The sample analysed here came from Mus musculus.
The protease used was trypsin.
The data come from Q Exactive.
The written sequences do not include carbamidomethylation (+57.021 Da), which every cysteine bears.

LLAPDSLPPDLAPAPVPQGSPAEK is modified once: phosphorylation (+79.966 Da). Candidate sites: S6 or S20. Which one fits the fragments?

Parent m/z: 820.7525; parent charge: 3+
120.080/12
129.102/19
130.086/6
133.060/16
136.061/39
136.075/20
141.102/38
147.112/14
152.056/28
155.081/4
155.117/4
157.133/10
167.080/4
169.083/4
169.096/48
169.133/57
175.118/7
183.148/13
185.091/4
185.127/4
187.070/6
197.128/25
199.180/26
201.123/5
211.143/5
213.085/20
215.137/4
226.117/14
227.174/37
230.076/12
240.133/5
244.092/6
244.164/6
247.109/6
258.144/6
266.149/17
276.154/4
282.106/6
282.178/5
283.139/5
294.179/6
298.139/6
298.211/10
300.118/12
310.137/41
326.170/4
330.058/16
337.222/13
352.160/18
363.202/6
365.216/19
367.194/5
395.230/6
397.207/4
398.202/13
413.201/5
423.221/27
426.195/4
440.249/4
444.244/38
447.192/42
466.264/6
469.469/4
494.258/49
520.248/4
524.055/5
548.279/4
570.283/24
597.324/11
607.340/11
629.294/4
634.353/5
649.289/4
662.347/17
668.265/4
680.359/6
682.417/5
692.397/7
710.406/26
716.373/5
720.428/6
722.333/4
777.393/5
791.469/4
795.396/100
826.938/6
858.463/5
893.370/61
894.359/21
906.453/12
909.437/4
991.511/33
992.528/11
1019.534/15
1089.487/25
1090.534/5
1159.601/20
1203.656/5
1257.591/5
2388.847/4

Compatible with y8++ at 447.192, b7 at 710.406 and y8 at 893.370: S20. Not compatible: S6. It sits on S20: LLAPDSLPPDLAPAPVPQGS(+79.97)PAEK.

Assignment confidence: firm, 99%
Explained peaks:
129.102,y1-H2O
130.086,y1-NH3
147.112,y1
199.180,a2
227.174,b2
240.133,APA internal
258.144,y2-H2O
266.149,PAP internal
276.154,y2
282.106,PDS-H2O internal
282.178,LAP internal
283.139,PQG internal
294.179,PVP internal
298.139,PAE internal
298.211,b3
300.118,PDS internal
310.137,PPD internal
326.170,PDL internal
365.216,PAPV internal
397.207,LAPD internal
398.202,y8-H3PO4++
413.201,PDSL internal
423.221,LPPD internal
444.244,y4
447.192,y8++
494.258,PPDLA internal
570.283,y6-H3PO4
597.324,b6
629.294,y12++
668.265,y6
692.397,b7-H2O
710.406,b7
795.396,y8-H3PO4
826.938,y17-H3PO4++
893.370,y8
991.511,y10-H3PO4
1019.534,b10
1089.487,y10
1159.601,y12-H3PO4
1203.656,b12
1257.591,y12